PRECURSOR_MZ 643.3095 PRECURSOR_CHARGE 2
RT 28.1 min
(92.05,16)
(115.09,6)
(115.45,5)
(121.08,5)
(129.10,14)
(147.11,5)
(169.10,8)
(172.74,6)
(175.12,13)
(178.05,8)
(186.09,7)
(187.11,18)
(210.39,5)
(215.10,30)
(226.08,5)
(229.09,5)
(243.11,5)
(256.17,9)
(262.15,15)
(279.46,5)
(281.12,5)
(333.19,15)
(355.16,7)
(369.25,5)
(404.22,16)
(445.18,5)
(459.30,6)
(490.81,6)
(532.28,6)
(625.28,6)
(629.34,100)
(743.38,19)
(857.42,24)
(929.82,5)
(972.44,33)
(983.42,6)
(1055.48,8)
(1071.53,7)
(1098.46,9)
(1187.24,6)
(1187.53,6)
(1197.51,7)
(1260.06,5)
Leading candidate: VDVDNNPQAASR (confident, 99%)
PTMs: none
Calculated mass: 1284.6058 Da
Explained intensity: 59%
Backbone bonds with an ion: 10 of 11
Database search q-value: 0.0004
Observed mass: 1284.604 Da
Order taken from the database: V1-D2
Interpreted peaks: 175.12 = y1, 262.15 = y2, 333.19 = y3, 404.22 = y4, 532.28 = y5, 629.34 = y6, 743.38 = y7, 857.42 = y8, 972.44 = y9, 215.10 = b2, 187.11 = a2, 229.09 = int. NN

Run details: Metaproteomics of free-living bacterioplankton (0.2–3 µm) during a North Sea spring phytoplankton bloom, sampled at 7 am and 9 pm on three consecutive days to resolve semi-diurnal changes, plus single morning samples six days before and four days after to capture longer-term changes. Each filter was analysed in replicate by gel fractionation LC-MS/MS. The sample: organism: bacterioplankton community (unclassified bacteria); material: seawater, 0.2-3 µm filter fraction (free-living bacteria); setting: coastal North Sea, 1 m depth, spring phytoplankton bloom; time: sampling day 7; time of day: 9 pm (late); fraction: gel slice 19. The protein sample was treated with trypsin for digestion. Peptides were fragmented with HCD and the spectra were recorded on Q Exactive.